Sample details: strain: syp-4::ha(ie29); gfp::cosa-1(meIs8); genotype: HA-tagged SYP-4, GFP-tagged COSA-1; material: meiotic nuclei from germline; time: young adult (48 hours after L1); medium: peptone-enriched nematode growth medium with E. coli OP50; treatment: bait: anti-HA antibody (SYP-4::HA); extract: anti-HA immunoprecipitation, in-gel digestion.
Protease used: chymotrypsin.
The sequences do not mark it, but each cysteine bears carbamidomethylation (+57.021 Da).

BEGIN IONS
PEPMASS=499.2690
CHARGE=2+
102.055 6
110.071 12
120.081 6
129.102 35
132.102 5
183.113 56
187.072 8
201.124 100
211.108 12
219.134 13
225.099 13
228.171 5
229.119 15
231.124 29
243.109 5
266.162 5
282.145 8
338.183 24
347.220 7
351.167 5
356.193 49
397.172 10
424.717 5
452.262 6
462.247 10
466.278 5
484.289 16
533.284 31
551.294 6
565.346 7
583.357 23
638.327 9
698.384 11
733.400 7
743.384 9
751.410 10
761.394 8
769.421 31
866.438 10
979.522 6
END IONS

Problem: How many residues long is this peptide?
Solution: Its length is 9 residues.

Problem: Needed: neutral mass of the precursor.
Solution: It is 996.523 Da, since (m/z − 1.00728) × 2 gives that value.

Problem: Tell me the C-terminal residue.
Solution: L/I (leucine or isoleucine).

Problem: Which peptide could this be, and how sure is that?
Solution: EVADVKHSL, 0.99

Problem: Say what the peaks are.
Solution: 102.055 a1, 110.071 immonium H, 132.102 y1, 187.072 int(AD), 201.124 a2, 211.108 b2-H2O, 219.134 y2, 225.099 int(HS), 228.171 int(VK), 229.119 b2, 266.162 int(KH), 282.145 b3-H2O, 338.183 y3-H2O, 356.193 y3, 397.172 b4-H2O, 424.717 b8-H2O(2+), 452.262 int(VKHS), 466.278 y4-H2O, 484.289 y4, 565.346 y5-H2O, 583.357 y5, 698.384 y6, 751.410 y7-H2O, 761.394 b7-H2O, 769.421 y7, 866.438 b8